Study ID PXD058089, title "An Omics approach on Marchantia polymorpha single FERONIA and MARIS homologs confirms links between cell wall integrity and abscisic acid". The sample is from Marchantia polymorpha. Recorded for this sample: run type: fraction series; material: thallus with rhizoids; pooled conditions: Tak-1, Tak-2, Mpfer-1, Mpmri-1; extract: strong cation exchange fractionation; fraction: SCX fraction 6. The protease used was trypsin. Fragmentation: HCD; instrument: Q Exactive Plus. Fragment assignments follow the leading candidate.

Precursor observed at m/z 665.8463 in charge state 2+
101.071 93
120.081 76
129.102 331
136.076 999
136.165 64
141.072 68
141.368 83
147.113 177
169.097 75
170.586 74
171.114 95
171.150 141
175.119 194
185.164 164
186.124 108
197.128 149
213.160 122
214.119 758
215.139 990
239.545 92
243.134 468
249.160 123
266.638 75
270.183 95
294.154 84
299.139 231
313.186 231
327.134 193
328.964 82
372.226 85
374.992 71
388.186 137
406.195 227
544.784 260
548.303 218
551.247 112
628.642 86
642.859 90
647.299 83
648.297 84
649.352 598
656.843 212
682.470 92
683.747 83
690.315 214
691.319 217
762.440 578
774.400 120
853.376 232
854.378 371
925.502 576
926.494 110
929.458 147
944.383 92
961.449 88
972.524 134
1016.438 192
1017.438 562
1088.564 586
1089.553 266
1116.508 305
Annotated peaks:
mz,ion
147.113,y1
548.303,y5
649.352,y6
762.440,y7
925.502,y8
1088.564,y9
544.784,y9^2
243.134,b2
406.195,b3
129.102,y1-H2O
388.186,b3-H2O
551.247,b4-H2O
215.139,a2
656.843,parent-H2O^2
299.139,internal YY-CO
327.134,internal YY
136.076,imm(Y)
Shortlist:
* EIYYITGESKK (confident)
Modifications: none | Error: -2.7 ppm | Explained intensity: 50% | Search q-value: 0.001 | Neutral mass: 1329.678 Da
Probably co-isolated: VNVYYNEASGGR, 2+, precursor 664.81. Ions: y1 175.119, b2 214.119, b3 313.186, y7 690.315, y8 853.376, y9 1016.438